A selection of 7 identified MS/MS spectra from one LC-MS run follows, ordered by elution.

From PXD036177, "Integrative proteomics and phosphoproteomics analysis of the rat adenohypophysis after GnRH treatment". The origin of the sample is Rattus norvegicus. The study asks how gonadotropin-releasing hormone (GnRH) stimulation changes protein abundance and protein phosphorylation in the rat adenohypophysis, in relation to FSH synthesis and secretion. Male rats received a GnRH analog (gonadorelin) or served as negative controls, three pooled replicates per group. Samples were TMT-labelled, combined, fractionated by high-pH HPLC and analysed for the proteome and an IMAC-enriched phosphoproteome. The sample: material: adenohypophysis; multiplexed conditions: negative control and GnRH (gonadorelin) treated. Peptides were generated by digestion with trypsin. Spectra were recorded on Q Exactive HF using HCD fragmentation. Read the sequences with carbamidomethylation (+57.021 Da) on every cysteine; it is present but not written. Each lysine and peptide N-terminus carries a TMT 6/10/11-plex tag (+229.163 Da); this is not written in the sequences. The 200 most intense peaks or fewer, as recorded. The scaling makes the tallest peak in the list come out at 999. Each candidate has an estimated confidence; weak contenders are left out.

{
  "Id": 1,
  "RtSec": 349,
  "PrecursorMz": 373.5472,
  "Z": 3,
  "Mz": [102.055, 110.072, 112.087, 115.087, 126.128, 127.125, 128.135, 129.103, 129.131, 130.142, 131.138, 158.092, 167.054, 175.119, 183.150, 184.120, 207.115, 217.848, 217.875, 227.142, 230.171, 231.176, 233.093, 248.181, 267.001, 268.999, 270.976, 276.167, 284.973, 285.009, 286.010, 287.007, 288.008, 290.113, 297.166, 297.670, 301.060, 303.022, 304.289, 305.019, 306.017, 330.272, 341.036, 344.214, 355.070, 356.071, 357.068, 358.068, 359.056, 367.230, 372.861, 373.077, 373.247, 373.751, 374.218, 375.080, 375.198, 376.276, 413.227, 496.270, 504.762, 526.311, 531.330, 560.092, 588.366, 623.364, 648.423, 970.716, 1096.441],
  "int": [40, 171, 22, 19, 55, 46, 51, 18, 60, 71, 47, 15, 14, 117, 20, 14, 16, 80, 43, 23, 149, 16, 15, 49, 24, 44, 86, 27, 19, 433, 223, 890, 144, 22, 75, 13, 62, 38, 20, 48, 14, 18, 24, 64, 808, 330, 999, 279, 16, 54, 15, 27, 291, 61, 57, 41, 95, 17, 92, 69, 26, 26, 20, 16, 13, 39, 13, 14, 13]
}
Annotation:
110.07  immonium H
230.17  cleaved tag
175.12  y1+
413.23  y3+
297.17  b3++
130.14  tag reporter
496.27  b2+
129.13  tag reporter
126.13  tag reporter
367.23  b1+
128.14  tag reporter
131.14  tag reporter
127.13  tag reporter
102.06  immonium E
623.36  y5+
276.17  y2+
526.31  y4+
112.09  immonium R-NH3
207.12  y3++
231.18  cleaved tag isotope
158.09  y1-NH3+
184.12  b1++
297.67  b3++ isotope
Possible sequences:
1) HEPIHTR (90%)

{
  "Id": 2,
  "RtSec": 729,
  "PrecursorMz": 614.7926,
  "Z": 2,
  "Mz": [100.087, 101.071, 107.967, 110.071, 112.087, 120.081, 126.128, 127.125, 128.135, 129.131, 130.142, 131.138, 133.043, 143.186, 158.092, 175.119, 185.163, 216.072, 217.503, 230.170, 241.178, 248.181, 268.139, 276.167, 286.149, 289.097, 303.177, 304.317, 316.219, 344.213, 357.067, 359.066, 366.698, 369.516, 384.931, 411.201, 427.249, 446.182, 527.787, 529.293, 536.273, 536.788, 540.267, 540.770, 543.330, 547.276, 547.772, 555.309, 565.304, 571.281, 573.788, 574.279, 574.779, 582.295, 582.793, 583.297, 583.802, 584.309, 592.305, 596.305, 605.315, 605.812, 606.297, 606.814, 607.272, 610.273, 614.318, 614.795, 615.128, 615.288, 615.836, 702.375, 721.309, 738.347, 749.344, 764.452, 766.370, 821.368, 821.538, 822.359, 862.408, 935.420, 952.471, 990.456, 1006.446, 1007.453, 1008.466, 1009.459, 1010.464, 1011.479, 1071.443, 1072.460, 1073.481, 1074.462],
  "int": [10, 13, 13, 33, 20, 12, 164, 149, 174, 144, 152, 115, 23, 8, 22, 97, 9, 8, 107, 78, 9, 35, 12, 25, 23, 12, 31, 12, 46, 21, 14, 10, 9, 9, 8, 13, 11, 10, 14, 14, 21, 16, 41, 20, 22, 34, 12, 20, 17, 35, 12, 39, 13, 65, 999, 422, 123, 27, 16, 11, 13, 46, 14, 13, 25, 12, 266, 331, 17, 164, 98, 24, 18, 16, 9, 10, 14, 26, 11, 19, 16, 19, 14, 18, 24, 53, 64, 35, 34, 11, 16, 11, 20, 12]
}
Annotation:
582.79  precursor-CH4SO++
583.30  precursor-CH4SO++ isotope
614.80  precursor++
128.14  tag reporter
126.13  tag reporter
130.14  tag reporter
127.13  tag reporter
129.13  tag reporter
583.80  precursor-CH4SO++ 2nd isotope
131.14  tag reporter
175.12  y1+
230.17  cleaved tag
316.22  a1+
303.18  y2+
821.37  y6-CH4SO+
702.38  b4-CH4SO+
133.04  immonium C(cam)
286.15  y2-NH3+
158.09  y1-NH3+
344.21  b1+
112.09  immonium R-NH3
555.31  b3-CH4SO+
721.31  y5-NH3+
862.41  b5-CH4SO+
738.35  y5+
766.37  b4+
101.07  immonium Q
610.27  y4+
120.08  immonium F
427.25  b2-CH4SO+
446.18  y3-NH3+
749.34  b4-NH3+
Possible sequences:
1) NM[+15.9949]QFCQR (90%)

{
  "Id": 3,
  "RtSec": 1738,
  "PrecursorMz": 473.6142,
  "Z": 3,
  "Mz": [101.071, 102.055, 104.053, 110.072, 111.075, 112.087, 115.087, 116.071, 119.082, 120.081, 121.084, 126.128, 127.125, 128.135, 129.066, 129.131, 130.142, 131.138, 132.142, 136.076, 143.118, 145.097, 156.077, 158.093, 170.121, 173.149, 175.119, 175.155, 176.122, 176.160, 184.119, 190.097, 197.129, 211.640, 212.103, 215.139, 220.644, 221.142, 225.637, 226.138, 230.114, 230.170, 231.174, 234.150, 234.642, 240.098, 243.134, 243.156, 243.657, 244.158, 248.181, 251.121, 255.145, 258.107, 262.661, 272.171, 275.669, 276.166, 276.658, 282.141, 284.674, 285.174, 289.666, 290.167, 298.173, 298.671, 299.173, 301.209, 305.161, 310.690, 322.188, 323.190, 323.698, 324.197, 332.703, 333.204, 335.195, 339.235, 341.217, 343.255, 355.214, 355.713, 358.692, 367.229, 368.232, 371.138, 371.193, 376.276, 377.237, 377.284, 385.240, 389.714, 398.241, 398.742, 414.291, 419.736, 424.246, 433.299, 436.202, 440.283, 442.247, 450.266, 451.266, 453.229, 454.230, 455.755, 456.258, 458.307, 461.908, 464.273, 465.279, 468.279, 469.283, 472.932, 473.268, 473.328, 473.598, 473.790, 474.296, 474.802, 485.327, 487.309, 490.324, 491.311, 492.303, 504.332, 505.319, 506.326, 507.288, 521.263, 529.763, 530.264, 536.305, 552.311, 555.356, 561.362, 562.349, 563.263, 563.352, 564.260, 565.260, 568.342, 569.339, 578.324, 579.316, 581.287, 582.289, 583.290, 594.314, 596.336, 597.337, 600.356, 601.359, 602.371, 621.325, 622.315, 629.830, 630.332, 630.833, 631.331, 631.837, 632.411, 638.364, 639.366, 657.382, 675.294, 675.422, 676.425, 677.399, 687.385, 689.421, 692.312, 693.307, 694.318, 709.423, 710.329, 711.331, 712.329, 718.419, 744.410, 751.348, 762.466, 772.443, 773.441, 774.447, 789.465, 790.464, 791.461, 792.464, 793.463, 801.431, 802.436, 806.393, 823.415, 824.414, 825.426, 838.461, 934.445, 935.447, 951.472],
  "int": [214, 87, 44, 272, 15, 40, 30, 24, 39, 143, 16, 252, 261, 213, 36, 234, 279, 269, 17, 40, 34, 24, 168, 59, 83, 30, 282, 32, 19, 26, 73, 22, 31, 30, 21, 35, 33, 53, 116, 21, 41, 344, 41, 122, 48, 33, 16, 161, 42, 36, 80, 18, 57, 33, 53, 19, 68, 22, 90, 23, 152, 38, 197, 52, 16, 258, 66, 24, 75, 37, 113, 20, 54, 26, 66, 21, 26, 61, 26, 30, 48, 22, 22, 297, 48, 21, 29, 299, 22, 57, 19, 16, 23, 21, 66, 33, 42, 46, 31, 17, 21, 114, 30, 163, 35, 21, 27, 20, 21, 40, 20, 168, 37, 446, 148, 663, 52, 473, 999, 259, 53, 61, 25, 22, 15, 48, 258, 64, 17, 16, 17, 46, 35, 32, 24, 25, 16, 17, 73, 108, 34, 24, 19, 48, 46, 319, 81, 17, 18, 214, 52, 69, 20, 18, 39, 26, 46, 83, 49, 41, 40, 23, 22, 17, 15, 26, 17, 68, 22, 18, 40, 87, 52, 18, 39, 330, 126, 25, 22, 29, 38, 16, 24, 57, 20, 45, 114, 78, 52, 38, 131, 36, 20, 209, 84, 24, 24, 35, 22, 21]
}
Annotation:
230.17  cleaved tag
376.28  y1+
130.14  tag reporter
131.14  tag reporter
127.13  tag reporter
505.32  y2+
126.13  tag reporter
129.13  tag reporter
128.14  tag reporter
801.43  b7+
102.06  immonium E
600.36  b4+
414.29  b2+
506.33  y2+ isotope
487.31  y2-H2O+
773.44  a7+
485.33  b3+
231.17  cleaved tag isotope
802.44  b7+ isotope
744.41  b6+
301.21  b1+
774.45  a7+ isotope
601.36  b4+ isotope
687.39  b5+
675.42  y4+
132.14  tag reporter isotope
Possible sequences:
1) ALADSGGIEK (90%)
Probable co-eluting peptide: HTQLEQMFR [z=3] - y1+ 175.12, y2+ 322.19, y3+ 453.23, b2+ 468.28, y4+ 581.29, b3+ 596.34, b4+ 709.42, y5+ 710.33, y6+ 823.42, b5+ 838.46, y7+ 951.47

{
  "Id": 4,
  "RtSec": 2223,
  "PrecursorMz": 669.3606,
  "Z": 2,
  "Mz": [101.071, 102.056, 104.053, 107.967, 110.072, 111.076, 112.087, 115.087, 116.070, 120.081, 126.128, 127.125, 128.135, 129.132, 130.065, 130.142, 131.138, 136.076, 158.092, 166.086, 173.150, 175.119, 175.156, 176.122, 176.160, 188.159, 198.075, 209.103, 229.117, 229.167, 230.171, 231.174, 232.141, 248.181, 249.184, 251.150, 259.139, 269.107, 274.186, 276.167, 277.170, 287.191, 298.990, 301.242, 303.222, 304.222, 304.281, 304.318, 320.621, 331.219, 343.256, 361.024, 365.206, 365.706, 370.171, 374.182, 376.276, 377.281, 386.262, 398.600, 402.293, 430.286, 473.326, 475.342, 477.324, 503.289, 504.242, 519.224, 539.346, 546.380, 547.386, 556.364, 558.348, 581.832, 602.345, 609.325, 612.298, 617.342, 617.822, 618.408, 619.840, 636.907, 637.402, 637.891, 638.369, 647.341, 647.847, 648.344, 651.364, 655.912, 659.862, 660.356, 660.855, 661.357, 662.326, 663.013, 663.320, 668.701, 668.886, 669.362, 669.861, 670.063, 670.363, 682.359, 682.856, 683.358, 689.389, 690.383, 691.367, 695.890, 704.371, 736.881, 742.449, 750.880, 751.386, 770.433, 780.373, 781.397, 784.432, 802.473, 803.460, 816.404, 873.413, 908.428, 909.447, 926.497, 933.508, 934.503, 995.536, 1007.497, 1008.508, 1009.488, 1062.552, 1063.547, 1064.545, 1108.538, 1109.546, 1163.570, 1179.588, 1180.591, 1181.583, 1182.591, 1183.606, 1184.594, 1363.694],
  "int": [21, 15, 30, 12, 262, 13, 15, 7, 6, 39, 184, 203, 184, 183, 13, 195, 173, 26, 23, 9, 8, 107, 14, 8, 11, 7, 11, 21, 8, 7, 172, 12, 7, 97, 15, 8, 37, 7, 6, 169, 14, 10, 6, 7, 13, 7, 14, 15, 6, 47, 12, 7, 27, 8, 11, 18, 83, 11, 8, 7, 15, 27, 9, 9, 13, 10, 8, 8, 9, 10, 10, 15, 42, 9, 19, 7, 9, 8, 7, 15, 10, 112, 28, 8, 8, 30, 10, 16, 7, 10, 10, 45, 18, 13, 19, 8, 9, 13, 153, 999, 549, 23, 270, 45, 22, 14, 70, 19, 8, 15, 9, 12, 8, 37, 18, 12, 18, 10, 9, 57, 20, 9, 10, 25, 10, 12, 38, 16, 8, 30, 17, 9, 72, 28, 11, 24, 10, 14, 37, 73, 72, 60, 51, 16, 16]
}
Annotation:
669.36  precursor++
669.86  precursor++ isotope
670.36  precursor++ 2nd isotope
127.13  tag reporter
130.14  tag reporter
128.14  tag reporter
126.13  tag reporter
129.13  tag reporter
131.14  tag reporter
230.17  cleaved tag
276.17  y2+
175.12  y1+
1062.55  b7+
689.39  b4+
802.47  b5+
331.22  b1+
660.36  precursor-H2O++
558.35  b3+
933.51  b6+
259.14  y2-NH3+
1007.50  y8+
104.05  immonium M
1063.55  b7+ isotope
430.29  b2+
908.43  y7+
158.09  y1-NH3+
101.07  immonium Q
660.86  precursor-H2O++ isotope
780.37  y6+
1008.51  y8+ isotope
102.06  immonium E
112.09  immonium R-NH3
402.29  a2+
277.17  y2+ isotope
303.22  a1+
661.36  precursor-H2O++ 2nd isotope
231.17  cleaved tag isotope
1064.55  b7+ 2nd isotope
519.22  y4-NH3+
176.12  y1+ isotope
Possible sequences:
1) TVQMIMETR (99%)

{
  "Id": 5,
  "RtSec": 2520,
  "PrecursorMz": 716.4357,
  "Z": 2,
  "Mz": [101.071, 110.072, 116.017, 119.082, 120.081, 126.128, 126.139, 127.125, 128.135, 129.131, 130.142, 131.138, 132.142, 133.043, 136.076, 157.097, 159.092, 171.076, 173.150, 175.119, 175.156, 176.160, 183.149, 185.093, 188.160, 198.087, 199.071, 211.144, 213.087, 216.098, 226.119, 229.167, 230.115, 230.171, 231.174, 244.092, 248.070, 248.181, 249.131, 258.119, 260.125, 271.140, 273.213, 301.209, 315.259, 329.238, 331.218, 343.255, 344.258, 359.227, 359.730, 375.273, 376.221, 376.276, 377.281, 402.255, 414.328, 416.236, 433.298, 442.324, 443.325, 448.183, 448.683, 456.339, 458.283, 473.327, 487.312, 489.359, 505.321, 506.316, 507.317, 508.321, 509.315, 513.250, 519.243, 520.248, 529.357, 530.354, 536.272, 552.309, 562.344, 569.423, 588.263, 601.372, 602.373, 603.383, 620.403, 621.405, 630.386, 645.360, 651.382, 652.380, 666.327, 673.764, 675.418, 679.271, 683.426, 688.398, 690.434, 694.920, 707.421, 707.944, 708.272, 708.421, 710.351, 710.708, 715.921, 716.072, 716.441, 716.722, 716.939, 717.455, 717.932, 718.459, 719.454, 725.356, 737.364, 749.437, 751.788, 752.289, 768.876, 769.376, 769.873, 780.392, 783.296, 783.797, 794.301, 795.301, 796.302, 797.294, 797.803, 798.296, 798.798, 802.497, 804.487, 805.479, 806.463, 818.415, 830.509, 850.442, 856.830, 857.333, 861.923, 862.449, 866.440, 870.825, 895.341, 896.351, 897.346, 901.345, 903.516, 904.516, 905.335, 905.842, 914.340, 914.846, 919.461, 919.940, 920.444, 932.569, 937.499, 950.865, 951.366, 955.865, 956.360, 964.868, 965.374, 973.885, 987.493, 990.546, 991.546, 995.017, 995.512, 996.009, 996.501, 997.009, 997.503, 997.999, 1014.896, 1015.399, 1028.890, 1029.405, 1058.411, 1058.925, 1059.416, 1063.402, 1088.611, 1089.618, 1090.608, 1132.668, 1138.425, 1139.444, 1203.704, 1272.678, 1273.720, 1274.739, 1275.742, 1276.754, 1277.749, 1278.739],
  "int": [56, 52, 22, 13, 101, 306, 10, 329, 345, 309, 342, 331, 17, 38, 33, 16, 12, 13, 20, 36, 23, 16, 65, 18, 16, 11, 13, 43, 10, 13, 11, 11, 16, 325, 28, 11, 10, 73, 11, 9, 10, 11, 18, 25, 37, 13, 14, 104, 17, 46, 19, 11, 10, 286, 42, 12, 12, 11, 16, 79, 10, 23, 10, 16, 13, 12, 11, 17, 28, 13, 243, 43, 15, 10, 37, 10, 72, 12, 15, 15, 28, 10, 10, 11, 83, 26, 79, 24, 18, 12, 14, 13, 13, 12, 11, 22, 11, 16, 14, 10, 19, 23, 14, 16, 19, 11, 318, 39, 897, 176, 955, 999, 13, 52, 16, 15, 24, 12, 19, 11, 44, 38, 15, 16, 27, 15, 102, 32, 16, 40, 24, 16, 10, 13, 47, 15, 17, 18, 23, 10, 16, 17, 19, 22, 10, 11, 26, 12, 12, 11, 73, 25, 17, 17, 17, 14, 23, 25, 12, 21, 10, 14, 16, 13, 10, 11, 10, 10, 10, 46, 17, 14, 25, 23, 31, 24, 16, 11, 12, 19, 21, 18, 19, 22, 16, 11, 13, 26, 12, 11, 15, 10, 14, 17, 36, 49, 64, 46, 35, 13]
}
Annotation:
716.94  precursor++ isotope
716.44  precursor++
128.14  tag reporter
130.14  tag reporter
131.14  tag reporter
127.13  tag reporter
230.17  cleaved tag
129.13  tag reporter
126.13  tag reporter
376.28  y1+
343.26  b1+
120.08  immonium F
602.37  y3+
442.32  b2+
903.52  y6+
529.36  b3+
990.55  y7+
377.28  y1+ isotope
315.26  a1+
231.17  cleaved tag isotope
505.32  y2+
1089.62  y8+
904.52  y6+ isotope
132.14  tag reporter isotope
344.26  b1+ isotope
991.55  y7+ isotope
806.46  y5+
414.33  a2+
749.44  y4+
487.31  y2-H2O+
683.43  b5+
443.33  b2+ isotope
Possible sequences:
1) LVSPGFPEK (99%)

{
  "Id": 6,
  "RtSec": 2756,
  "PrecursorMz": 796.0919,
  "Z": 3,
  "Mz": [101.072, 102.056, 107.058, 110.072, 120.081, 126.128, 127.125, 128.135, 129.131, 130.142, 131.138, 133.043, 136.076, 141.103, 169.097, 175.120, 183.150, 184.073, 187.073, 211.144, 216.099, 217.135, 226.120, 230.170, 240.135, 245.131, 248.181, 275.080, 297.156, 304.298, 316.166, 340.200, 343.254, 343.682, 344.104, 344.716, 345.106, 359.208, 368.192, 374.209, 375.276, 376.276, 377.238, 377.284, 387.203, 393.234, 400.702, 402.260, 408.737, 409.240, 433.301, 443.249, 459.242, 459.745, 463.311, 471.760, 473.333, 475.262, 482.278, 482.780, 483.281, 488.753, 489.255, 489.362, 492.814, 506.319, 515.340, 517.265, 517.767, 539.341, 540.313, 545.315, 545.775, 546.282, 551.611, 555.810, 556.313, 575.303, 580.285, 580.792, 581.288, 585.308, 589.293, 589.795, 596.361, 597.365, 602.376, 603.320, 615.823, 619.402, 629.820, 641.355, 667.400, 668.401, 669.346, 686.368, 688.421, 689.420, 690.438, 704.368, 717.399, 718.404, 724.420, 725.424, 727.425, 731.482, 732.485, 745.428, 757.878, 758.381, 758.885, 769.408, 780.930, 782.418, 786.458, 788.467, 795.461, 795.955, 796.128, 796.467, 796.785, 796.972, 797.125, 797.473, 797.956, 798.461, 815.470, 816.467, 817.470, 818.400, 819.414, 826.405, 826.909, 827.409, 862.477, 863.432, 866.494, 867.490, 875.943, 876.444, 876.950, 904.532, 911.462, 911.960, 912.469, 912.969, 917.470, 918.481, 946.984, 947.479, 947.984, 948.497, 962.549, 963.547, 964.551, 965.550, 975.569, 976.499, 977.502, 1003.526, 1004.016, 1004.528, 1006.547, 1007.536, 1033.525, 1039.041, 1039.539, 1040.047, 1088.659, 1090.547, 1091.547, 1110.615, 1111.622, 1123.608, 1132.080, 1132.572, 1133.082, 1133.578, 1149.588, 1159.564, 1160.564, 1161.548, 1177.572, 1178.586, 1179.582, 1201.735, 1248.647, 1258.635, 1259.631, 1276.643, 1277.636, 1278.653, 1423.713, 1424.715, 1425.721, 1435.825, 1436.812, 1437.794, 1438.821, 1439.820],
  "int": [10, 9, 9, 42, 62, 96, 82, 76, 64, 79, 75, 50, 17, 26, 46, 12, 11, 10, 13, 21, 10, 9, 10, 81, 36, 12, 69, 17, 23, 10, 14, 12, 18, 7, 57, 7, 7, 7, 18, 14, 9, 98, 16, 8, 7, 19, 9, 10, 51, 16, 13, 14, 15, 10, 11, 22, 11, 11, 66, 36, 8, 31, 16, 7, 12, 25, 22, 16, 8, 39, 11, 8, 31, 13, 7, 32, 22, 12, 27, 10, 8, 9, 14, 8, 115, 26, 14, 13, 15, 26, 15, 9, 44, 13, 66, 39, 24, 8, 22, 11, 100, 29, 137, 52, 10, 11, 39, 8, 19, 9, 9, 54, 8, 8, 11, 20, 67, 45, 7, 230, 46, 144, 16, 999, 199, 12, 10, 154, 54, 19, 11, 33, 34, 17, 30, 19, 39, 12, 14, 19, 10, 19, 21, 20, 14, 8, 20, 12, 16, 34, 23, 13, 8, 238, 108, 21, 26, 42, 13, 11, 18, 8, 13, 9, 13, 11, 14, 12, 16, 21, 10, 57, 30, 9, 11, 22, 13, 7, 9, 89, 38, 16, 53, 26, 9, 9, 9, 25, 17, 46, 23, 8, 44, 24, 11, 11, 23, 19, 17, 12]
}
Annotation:
963.55  y8+
816.47  b6+
724.42  y5+
596.36  y3+
964.55  y8+ isotope
717.40  b5+
376.28  y1+
126.13  tag reporter
1159.56  b10-H2O+
127.13  tag reporter
230.17  cleaved tag
130.14  tag reporter
128.14  tag reporter
131.14  tag reporter
482.28  y8++
129.13  tag reporter
120.08  immonium F
1110.62  y9+
817.47  b6+ isotope
1177.57  b10+
725.42  y5+ isotope
133.04  immonium C(cam)
1276.64  b11+
169.10  int PA
1423.71  b12+
667.40  y4+
976.50  b7+
539.34  y2+
866.49  y7+
1160.56  b10-H2O+ isotope
482.78  y8++ isotope
240.14  int PAA
555.81  y9++
1111.62  y9+ isotope
718.40  b5+ isotope
597.37  y3+ isotope
1178.59  b10+ isotope
141.10  int PA-CO
1258.64  b11-H2O+
1424.72  b12+ isotope
1277.64  b11+ isotope
297.16  int PAAG
556.31  y9++ isotope
515.34  b3+
1090.55  b9+
965.55  y8+ 2nd isotope
368.19  int PAAGA
275.08  int CGG
136.08  immonium Y
1259.63  b11-H2O+ isotope
316.17  int FPA
602.38  b4+
948.50  a7+
1033.53  b8+
668.40  y4+ isotope
977.50  b7+ isotope
867.49  y7+ isotope
245.13  int FP
1425.72  b12+ 2nd isotope
402.26  b2+
1091.55  b9+ isotope
1248.65  a11+
1179.58  b10+ 2nd isotope
217.14  int FP-CO
483.28  y8++ 2nd isotope
387.20  int FPAA
Possible sequences:
1) TALSDVCGGSVFPAAGAGYK (99%)

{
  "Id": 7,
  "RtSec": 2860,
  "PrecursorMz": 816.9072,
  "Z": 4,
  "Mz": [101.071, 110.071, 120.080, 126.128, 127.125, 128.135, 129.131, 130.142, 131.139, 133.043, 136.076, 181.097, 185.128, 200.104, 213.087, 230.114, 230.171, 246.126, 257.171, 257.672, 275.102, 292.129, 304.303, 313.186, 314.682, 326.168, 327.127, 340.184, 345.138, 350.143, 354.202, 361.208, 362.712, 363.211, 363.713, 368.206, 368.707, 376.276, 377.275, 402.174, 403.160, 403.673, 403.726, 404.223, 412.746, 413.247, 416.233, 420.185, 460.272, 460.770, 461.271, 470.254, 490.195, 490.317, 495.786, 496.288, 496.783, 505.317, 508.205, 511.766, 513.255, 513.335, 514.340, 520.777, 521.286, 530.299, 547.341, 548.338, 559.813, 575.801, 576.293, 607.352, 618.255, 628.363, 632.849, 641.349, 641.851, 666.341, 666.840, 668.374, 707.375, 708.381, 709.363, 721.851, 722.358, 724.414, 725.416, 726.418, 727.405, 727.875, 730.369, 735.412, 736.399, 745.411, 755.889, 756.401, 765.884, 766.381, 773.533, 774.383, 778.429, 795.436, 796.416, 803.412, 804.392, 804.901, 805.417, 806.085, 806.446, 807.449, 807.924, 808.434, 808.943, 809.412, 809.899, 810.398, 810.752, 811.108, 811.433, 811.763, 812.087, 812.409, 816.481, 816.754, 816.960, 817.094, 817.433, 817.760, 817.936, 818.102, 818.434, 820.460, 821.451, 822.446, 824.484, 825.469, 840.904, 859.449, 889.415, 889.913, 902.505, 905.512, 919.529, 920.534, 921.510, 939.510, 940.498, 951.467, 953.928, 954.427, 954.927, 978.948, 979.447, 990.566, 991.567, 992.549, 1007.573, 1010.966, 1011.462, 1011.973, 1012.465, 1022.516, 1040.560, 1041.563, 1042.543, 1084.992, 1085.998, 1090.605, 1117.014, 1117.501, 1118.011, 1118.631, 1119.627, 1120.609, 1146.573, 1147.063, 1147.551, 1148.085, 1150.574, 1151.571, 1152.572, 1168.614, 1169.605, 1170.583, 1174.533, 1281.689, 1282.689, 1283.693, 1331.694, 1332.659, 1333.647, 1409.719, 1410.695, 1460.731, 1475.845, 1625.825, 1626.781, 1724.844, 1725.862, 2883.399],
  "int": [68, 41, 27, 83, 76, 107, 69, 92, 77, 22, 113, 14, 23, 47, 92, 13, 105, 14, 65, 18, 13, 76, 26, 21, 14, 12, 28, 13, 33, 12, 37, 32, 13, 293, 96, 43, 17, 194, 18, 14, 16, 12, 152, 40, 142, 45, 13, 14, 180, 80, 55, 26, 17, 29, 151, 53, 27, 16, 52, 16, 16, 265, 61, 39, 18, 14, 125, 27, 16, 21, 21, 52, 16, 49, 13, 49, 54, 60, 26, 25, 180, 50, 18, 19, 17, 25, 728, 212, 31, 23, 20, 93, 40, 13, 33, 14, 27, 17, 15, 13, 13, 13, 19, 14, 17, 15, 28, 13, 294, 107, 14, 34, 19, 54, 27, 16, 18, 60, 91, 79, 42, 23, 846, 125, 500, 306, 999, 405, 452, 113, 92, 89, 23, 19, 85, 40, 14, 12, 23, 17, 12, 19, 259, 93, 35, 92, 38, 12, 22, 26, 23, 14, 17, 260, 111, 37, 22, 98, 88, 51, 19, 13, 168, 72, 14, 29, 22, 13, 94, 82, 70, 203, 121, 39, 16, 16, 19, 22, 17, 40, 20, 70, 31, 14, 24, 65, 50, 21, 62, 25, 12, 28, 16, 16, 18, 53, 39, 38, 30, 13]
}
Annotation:
919.53  y6+
376.28  y1+
460.27  y6++
707.38  y4+
547.34  y3+
136.08  immonium Y
128.14  tag reporter
230.17  cleaved tag
1010.97  b14++
1117.01  b16++
920.53  y6+ isotope
130.14  tag reporter
820.46  y5+
1011.46  b14++ isotope
126.13  tag reporter
460.77  y6++ isotope
131.14  tag reporter
127.13  tag reporter
129.13  tag reporter
101.07  immonium Q
461.27  y6++ 2nd isotope
809.41  b11++
1011.97  b14++ 2nd isotope
708.38  y4+ isotope
110.07  immonium H
490.32  y2+
954.43  b13++ isotope
889.42  b12++
812.41  precursor-H2O++++
727.88  b10++
954.93  b13++ 2nd isotope
133.04  immonium C(cam)
953.93  b13++
889.91  b12++ isotope
530.30  b2+
902.51  y6-NH3+
Possible sequences:
1) NWISQLQM[+15.9949]HAYCENPDIVLCGNK (98%)